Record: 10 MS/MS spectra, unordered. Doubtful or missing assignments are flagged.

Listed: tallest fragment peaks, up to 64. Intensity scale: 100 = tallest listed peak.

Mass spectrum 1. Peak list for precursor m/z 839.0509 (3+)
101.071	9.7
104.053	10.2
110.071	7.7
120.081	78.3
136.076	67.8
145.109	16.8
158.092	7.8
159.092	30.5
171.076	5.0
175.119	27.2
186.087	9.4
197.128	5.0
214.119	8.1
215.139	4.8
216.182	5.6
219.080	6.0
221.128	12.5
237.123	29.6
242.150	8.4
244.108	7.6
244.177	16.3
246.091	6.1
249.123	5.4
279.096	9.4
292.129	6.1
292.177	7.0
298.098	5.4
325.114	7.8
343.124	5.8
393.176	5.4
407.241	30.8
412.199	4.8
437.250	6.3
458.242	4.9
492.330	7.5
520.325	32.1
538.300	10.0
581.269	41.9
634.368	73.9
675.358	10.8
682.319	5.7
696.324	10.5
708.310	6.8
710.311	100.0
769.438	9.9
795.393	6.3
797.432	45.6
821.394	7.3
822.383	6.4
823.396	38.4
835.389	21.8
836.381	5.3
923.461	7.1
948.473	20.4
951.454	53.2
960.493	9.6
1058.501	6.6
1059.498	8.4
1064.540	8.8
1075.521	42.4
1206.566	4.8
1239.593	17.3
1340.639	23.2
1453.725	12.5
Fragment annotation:
| m/z | ion |
|---|---|
| 237.123 | y2 +FA |
| 244.177 | b1 +(itraq4)-V |
| 407.241 | b2 +Y |
| 520.325 | b3 +I |
| 634.368 | b4 +N |
| 797.432 | b5 +Y |
| 960.493 | b6 +Y |
| 1075.521 | b7 +D |
| 1206.566 | b8 +M |
| 1058.501 | b7-NH3 |
| 216.182 | a1 |
| 492.330 | a3 |
| 769.438 | a5 |
| 158.092 | int(NA-CO) |
| 186.087 | int(NA) |
| 214.119 | int(NV) |
| 221.128 | int(TF-CO) |
| 244.108 | int(GW) |
| 246.091 | int(MN) |
| 249.123 | int(TF) |
| 279.096 | int(YD) |
| 393.176 | int(GSTF) |
| 104.053 | M immonium |
| 120.081 | F immonium |
| 136.076 | Y immonium |
| 159.092 | W immonium |
| 145.109 | whole tag |
| 1059.498 | b7-NH3 13C |
Putative peptide: (itraq4)-VYINYYDMNAANVGWN(deam)GSTFA, 75% / (itraq4)-VYINYYDMNAAN(deam)VGWNGSTFA, 10%
Neutral mass: 2514.131 Da

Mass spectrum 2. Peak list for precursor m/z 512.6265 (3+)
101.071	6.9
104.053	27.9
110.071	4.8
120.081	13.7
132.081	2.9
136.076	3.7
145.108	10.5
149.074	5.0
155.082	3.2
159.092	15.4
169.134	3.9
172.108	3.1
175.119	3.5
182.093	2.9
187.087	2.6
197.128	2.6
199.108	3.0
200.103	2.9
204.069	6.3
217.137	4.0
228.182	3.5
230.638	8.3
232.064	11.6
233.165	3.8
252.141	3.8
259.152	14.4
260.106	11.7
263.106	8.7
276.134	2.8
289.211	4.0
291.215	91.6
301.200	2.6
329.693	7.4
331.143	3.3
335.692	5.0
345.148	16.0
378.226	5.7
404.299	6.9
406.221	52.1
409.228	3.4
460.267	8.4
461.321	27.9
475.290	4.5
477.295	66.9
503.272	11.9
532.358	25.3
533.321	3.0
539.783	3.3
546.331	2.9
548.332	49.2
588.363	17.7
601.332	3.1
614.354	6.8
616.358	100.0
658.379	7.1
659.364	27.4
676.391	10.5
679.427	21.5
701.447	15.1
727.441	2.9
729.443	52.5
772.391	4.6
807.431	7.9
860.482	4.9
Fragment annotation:
| m/z | ion |
|---|---|
| 291.215 | y1 +K(itraq4) |
| 477.295 | y2 +W |
| 548.332 | y3 +A |
| 676.391 | y4 +Q |
| 807.431 | y5 +M |
| 259.152 | b1 +(itraq4)-N |
| 406.221 | b2 +F |
| 503.272 | b3 +P |
| 616.358 | b4 +L |
| 729.443 | b5 +L |
| 860.482 | b6 +M |
| 460.267 | y2-NH3 |
| 230.638 | y2-NH3++ |
| 658.379 | y4-H2O |
| 659.364 | y4-NH3 |
| 378.226 | a2 |
| 588.363 | a4 |
| 701.447 | a5 |
| 172.108 | int(QA-CO) |
| 200.103 | int(QA) |
| 260.106 | int(MQ) |
| 331.143 | int(MQA) |
| 101.071 | Q immonium |
| 104.053 | M immonium |
| 120.081 | F immonium |
| 159.092 | W immonium |
| 145.108 | whole tag |
Putative peptide: (itraq4)-NFPLLMQAWK(itraq4), 99%
Backbone bonds with an ion: 9 of 9 | Neutral mass: 1534.858 Da | Stretches of unproven order: none

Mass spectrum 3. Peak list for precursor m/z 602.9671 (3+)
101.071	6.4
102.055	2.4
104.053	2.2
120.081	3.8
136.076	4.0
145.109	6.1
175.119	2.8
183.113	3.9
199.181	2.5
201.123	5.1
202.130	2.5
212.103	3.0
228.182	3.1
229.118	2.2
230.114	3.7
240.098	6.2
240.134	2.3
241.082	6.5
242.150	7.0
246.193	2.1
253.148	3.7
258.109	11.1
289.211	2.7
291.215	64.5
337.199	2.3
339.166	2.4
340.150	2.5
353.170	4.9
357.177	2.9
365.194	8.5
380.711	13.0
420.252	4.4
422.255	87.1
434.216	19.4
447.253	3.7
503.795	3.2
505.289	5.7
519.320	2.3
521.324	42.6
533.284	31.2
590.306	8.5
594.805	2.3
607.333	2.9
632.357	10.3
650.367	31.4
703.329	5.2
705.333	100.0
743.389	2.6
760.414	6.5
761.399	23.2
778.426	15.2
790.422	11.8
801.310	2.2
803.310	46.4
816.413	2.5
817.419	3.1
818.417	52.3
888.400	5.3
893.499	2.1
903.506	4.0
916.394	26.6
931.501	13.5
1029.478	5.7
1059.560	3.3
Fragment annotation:
| m/z | ion |
|---|---|
| 291.215 | y1 +K(itraq4) |
| 422.255 | y2 +M |
| 521.324 | y3 +V |
| 650.367 | y4 +E |
| 778.426 | y5 +Q |
| 202.130 | b1 +(itraq4)-G |
| 365.194 | b2 +Y |
| 803.310 | b6 |
| 916.394 | b7 +L |
| 1029.478 | b8 +L |
| 632.357 | y4-H2O |
| 760.414 | y5-H2O |
| 761.399 | y5-NH3 |
| 380.711 | y5-H2O++ |
| 434.216 | b3-H3PO4 |
| 533.284 | b4-H3PO4 |
| 590.306 | b5-H3PO4 |
| 705.333 | b6-H3PO4 |
| 818.417 | b7-H3PO4 |
| 931.501 | b8-H3PO4 |
| 1059.560 | b9-H3PO4 |
| 337.199 | a2 |
| 888.400 | a7 |
| 201.123 | int(DL-CO) |
| 229.118 | int(DL) |
| 230.114 | int(QE-CO) |
| 240.098 | int(QE-H2O) |
| 242.150 | int(LQ) |
| 258.109 | int(QE) |
| 339.166 | int(QEV-H2O) |
| 357.177 | int(QEV) |
| 101.071 | Q immonium |
| 102.055 | E immonium |
| 104.053 | M immonium |
| 136.076 | Y immonium |
| 145.109 | whole tag |
Putative peptide: (itraq4)-GYS(ph)VGDLLQEVMK(itraq4), 99%
Backbone bonds with an ion: 9 of 12 | Neutral mass: 1805.879 Da | Stretches of unproven order: S3-D6

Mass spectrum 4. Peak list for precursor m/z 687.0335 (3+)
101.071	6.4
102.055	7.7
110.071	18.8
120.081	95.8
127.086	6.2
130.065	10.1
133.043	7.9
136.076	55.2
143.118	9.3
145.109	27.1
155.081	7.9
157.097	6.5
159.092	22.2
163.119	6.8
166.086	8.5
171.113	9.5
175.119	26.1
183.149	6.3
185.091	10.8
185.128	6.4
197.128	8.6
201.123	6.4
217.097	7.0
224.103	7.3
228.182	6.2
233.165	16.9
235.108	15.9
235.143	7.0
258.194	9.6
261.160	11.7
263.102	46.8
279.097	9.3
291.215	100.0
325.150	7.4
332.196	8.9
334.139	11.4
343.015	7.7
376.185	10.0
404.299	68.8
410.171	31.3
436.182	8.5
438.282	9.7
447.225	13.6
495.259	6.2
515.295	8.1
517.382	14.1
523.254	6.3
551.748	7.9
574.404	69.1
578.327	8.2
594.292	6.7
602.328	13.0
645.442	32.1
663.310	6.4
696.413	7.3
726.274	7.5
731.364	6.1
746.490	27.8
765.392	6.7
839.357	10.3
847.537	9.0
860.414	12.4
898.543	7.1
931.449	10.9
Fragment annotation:
| m/z | ion |
|---|---|
| 291.215 | y1 +K(itraq4) |
| 404.299 | y2 +L |
| 517.382 | y3 +L |
| 574.404 | y4 +G |
| 645.442 | y5 +A |
| 746.490 | y6 +T |
| 847.537 | y7 +T |
| 263.102 | b2 +FD |
| 410.171 | b3 +F |
| 523.254 | b4 +I |
| 594.292 | b5 +A |
| 235.108 | a2 |
| 495.259 | a4 |
| 127.086 | int(GP-CO) |
| 143.118 | int(AV-CO) |
| 155.081 | int(GP) |
| 157.097 | int(PS-CO) |
| 171.113 | int(AV) |
| 185.091 | int(PS) |
| 185.128 | int(IA) |
| 233.165 | int(FI-CO) |
| 261.160 | int(FI) |
| 279.097 | int(YD) |
| 332.196 | int(FIA) |
| 376.185 | int(DFI) |
| 447.225 | int(DFIA) |
| 120.081 | F immonium |
| 136.076 | Y immonium |
| 145.109 | whole tag |
Putative peptide: FDFIAVYDGPSTTAGLLK(itraq4), 99%
Backbone bonds with an ion: 11 of 17 | Neutral mass: 2058.079 Da | Stretches of unproven order: F1-D2, V6-S11

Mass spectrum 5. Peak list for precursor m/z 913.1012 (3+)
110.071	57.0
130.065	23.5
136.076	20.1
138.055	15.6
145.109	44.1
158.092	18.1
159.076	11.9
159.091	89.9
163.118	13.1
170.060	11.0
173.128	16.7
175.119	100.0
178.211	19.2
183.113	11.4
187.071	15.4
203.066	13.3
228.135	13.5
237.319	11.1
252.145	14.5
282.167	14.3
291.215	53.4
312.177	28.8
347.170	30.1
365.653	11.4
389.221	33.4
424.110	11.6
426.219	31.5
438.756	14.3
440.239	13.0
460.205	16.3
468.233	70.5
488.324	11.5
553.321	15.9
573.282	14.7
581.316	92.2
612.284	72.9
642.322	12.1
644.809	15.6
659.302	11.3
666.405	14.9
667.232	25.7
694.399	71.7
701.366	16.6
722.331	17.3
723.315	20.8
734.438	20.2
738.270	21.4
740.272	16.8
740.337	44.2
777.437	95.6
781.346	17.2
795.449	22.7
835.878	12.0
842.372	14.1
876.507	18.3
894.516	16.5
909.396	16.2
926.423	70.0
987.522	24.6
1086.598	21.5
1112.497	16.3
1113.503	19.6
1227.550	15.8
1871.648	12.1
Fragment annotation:
| m/z | ion |
|---|---|
| 175.119 | y1 +R |
| 312.177 | y2 +H |
| 426.219 | y3 +N |
| 612.284 | y5 +GE |
| 740.337 | y6 +Q |
| 926.423 | y7 +W |
| 1112.497 | y8 +W |
| 282.167 | b1 +(itraq4)-H |
| 468.233 | b3 +GE |
| 581.316 | b4 +L |
| 694.399 | b5 +I |
| 795.449 | b6 +T |
| 894.516 | b7 +V |
| 158.092 | y1-NH3 |
| 722.331 | y6-H2O |
| 723.315 | y6-NH3 |
| 909.396 | y7-NH3 |
| 777.437 | b6-H2O |
| 389.221 | b6-H2O++ |
| 876.507 | b7-H2O |
| 438.756 | b7-H2O++ |
| 440.239 | a3 |
| 553.321 | a4 |
| 666.405 | a5 |
| 159.076 | int(GE-CO) |
| 187.071 | int(GE) |
| 203.066 | int(DS) |
| 110.071 | H immonium |
| 159.091 | W immonium |
| 145.109 | whole tag |
| 1113.503 | y8 13C |
Putative peptide: (itraq4)-HGELITVLDDSDANWWQGENHR isolated at M+1, 98%
Backbone bonds with an ion: 13 of 21 | Neutral mass: 2736.282 Da (M+1 peak) | Stretches of unproven order: G2-E3, L8-N14, G18-E19

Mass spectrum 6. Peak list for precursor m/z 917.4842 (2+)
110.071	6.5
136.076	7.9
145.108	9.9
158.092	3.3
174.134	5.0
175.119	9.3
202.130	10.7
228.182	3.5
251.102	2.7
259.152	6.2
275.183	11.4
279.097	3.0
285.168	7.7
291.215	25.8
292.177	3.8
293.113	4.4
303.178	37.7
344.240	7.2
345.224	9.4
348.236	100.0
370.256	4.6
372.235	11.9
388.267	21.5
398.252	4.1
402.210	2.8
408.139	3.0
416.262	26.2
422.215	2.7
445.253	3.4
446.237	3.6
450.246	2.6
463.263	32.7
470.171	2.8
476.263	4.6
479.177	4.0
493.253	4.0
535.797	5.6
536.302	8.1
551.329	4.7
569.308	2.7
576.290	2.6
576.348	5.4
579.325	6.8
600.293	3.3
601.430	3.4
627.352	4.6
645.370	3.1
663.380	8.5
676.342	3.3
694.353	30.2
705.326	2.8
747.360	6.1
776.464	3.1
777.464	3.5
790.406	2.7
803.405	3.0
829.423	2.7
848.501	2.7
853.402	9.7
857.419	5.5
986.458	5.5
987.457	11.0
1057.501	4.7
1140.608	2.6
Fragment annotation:
| m/z | ion |
|---|---|
| 291.215 | y1 +K(itraq4) |
| 348.236 | y2 +G |
| 463.263 | y3 +N(deam) |
| 576.348 | y4 +L |
| 663.380 | y5 +S |
| 776.464 | y6 +L |
| 202.130 | b1 +(itraq4)-G |
| 303.178 | b2 +T |
| 416.262 | b3 +I |
| 579.325 | b4 +Y |
| 694.353 | b5 +D |
| 857.419 | b6 +Y |
| 986.458 | b7 +E |
| 1057.501 | b8 +A |
| 445.253 | y3-H2O |
| 446.237 | y3-NH3 |
| 645.370 | y5-H2O |
| 285.168 | b2-H2O |
| 398.252 | b3-H2O |
| 676.342 | b5-H2O |
| 174.134 | a1 |
| 275.183 | a2 |
| 388.267 | a3 |
| 551.329 | a4 |
| 829.423 | a6 |
| 251.102 | int(YD-CO) |
| 279.097 | int(YD) |
| 293.113 | int(YE) |
| 408.139 | int(DYE) |
| 479.177 | int(DYEA) |
| 136.076 | Y immonium |
| 145.108 | whole tag |
| 777.464 | y6 13C |
| 987.457 | b7 13C |
Putative peptide: (itraq4)-GTIYDYEALSLN(deam)GK(itraq4) isolated at M+1, 90%
Backbone bonds with an ion: 13 of 13 | Neutral mass: 1832.954 Da (M+1 peak) | Stretches of unproven order: none

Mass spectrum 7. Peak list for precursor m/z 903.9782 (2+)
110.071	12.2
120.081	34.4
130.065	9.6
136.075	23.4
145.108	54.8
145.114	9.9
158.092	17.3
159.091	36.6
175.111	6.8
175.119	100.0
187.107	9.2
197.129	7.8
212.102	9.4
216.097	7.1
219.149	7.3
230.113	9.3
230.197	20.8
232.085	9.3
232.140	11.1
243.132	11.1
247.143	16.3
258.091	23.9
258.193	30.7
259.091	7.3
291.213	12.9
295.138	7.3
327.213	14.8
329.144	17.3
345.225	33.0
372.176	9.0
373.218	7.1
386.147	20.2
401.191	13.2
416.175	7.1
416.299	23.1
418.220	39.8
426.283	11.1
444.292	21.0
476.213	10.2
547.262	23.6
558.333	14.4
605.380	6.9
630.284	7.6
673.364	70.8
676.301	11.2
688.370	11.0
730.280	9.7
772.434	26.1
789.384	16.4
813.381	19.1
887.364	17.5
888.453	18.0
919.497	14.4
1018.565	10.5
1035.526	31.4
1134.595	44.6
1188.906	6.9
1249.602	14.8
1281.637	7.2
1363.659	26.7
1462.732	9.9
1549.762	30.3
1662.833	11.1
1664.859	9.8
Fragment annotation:
| m/z | ion |
|---|---|
| 175.119 | y1 +R |
| 232.140 | y2 +G |
| 418.220 | y3 +W |
| 547.262 | y4 +E |
| 676.301 | y5 +E |
| 789.384 | y6 +I |
| 888.453 | y7 +V |
| 1035.526 | y8 +F |
| 1134.595 | y9 +V |
| 1249.602 | y10 +D |
| 1363.659 | y11 +N |
| 1462.732 | y12 +V |
| 1549.762 | y13 +S |
| 258.193 | b1 +(itraq4)-L |
| 345.225 | b2 +S |
| 444.292 | b3 +V |
| 558.333 | b4 +N |
| 673.364 | b5 +D |
| 772.434 | b6 +V |
| 919.497 | b7 +F |
| 1018.565 | b8 +V |
| 158.092 | y1-NH3 |
| 401.191 | y3-NH3 |
| 327.213 | b2-H2O |
| 426.283 | b3-H2O |
| 230.197 | a1 |
| 416.299 | a3 |
| 187.107 | int(SV) |
| 219.149 | int(VF-CO) |
| 243.132 | int(IE) |
| 247.143 | int(VF) |
| 259.091 | int(EE) |
| 329.144 | int(VND) |
| 372.176 | int(IEE) |
| 416.175 | int(SVND) |
| 476.213 | int(NDVF) |
| 120.081 | F immonium |
| 159.091 | W immonium |
| 145.108 | whole tag |
Putative peptide: (itraq4)-LSVNDVFVIEEWGR, 99%
Backbone bonds with an ion: 13 of 13 | Neutral mass: 1805.942 Da | Stretches of unproven order: none

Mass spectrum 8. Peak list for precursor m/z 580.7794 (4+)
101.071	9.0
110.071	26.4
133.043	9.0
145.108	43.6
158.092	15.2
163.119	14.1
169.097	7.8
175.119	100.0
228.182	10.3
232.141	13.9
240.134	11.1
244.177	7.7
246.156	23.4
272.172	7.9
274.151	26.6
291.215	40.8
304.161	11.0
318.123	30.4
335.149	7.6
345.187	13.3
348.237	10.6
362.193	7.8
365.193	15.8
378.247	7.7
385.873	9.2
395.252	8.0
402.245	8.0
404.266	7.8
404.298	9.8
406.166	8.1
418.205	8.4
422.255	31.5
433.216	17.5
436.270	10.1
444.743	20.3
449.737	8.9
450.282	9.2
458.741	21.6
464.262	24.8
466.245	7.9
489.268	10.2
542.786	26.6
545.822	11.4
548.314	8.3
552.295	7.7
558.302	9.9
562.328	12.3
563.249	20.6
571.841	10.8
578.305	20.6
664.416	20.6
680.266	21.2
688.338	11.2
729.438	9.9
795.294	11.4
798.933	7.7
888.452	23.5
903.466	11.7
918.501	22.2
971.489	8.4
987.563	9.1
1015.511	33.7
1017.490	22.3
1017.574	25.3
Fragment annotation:
| m/z | ion |
|---|---|
| 175.119 | y1 +R |
| 304.161 | y2 +E |
| 680.266 | y5 +SC(cam)E |
| 795.294 | y6 +D |
| 395.252 | b2 +(itraq4)-IH |
| 458.741 | b7++ |
| 542.786 | b9++ +PA |
| 362.193 | b9+++ |
| 578.305 | b10++ +A |
| 385.873 | b10+++ |
| 158.092 | y1-NH3 |
| 449.737 | b7-H2O++ |
| 240.134 | int(PAA) |
| 101.071 | Q immonium |
| 110.071 | H immonium |
| 133.043 | C(cam) immonium |
| 145.108 | whole tag |
Putative peptide: (itraq4)-IHPEASHPAAIQQDSC(cam)EER isolated at M+1, 99%
Backbone bonds with an ion: 8 of 18 | Neutral mass: 2319.088 Da (M+1 peak) | Stretches of unproven order: I1-H2, P3-H7, P8-A9, I11-Q13, S15-E17

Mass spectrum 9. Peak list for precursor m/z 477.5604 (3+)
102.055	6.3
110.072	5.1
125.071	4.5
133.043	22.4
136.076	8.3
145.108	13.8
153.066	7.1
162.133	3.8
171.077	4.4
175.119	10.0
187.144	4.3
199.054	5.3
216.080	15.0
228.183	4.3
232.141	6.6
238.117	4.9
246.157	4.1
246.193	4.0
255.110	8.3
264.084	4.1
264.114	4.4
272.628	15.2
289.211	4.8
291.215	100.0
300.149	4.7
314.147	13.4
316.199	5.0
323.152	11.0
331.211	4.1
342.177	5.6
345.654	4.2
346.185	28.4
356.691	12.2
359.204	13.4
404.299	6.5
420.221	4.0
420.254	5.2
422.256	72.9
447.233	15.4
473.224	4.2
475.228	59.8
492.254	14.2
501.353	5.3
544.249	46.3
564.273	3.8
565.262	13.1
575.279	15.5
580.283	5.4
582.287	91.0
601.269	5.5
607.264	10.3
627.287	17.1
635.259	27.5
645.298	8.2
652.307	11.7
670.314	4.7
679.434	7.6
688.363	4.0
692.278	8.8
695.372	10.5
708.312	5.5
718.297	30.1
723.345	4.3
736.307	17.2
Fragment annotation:
| m/z | ion |
|---|---|
| 291.215 | y1 +K(itraq4) |
| 422.256 | y2 +M |
| 582.287 | y3 +C(cam) |
| 695.372 | y4 +L |
| 232.141 | b1 +(itraq4)-S |
| 346.185 | b2 +N |
| 475.228 | b3 +E |
| 635.259 | b4 +C(cam) |
| 736.307 | b5 +T |
| 564.273 | y3-H2O |
| 565.262 | y3-NH3 |
| 718.297 | b5-H2O |
| 447.233 | a3 |
| 607.264 | a4 |
| 708.312 | a5 |
| 102.055 | E immonium |
| 133.043 | C(cam) immonium |
| 145.108 | whole tag |
Putative peptide: (itraq4)-SNEC(cam)TLC(cam)MK(itraq4), 99%
Backbone bonds with an ion: 8 of 8 | Neutral mass: 1429.659 Da | Stretches of unproven order: none

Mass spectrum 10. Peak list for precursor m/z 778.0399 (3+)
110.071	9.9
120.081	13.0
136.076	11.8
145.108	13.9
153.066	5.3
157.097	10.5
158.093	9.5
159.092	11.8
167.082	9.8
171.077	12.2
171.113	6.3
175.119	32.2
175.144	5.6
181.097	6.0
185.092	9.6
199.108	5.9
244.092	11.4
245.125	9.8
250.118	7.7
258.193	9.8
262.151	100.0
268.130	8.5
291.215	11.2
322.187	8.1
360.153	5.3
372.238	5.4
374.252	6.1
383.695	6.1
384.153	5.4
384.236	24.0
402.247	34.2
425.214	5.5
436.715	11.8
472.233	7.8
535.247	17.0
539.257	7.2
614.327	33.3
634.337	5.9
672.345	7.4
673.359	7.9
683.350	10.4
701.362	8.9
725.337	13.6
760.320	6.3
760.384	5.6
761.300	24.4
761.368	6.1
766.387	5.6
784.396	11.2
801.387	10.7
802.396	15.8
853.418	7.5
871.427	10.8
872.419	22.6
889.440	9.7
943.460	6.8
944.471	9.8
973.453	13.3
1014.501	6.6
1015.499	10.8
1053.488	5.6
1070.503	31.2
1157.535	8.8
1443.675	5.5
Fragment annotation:
| m/z | ion |
|---|---|
| 175.119 | y1 +R |
| 262.151 | y2 +S |
| 425.214 | y3 +Y |
| 539.257 | y4 +N |
| 725.337 | y5 +W |
| 973.453 | y7 +TF |
| 1070.503 | y8 +P |
| 1157.535 | y9 +S |
| 258.193 | b1 +(itraq4)-L |
| 402.247 | b3 +GS |
| 614.327 | b5 +PD |
| 701.362 | b6 +S |
| 889.440 | b8 +TS |
| 158.093 | y1-NH3 |
| 245.125 | y2-NH3 |
| 1053.488 | y8-NH3 |
| 384.236 | b3-H2O |
| 683.350 | b6-H2O |
| 784.396 | b7-H2O |
| 871.427 | b8-H2O |
| 374.252 | a3 |
| 673.359 | a6 |
| 157.097 | int(SP-CO) |
| 167.082 | int(SP-H2O) |
| 171.113 | int(PT-CO) |
| 181.097 | int(PT-H2O) |
| 185.092 | int(SP) |
| 199.108 | int(PT) |
| 120.081 | F immonium |
| 136.076 | Y immonium |
| 159.092 | W immonium |
| 145.108 | whole tag |
Putative peptide: (itraq4)-LGSPDSTSPSTSPTFWNYSR isolated at M+1, 99%
Backbone bonds with an ion: 13 of 19 | Neutral mass: 2331.098 Da (M+1 peak) | Stretches of unproven order: G2-S3, P4-D5, T7-S8, P9-T11, T14-F15

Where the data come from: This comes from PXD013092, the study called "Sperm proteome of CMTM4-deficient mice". Derived from Mus musculus. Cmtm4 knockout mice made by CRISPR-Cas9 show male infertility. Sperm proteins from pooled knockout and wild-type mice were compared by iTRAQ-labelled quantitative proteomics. The sample: material: sperm; itraq mix: Cmtm4 knockout and wild type. Proteins were proteolysed with trypsin. Instrument used: Q Exactive.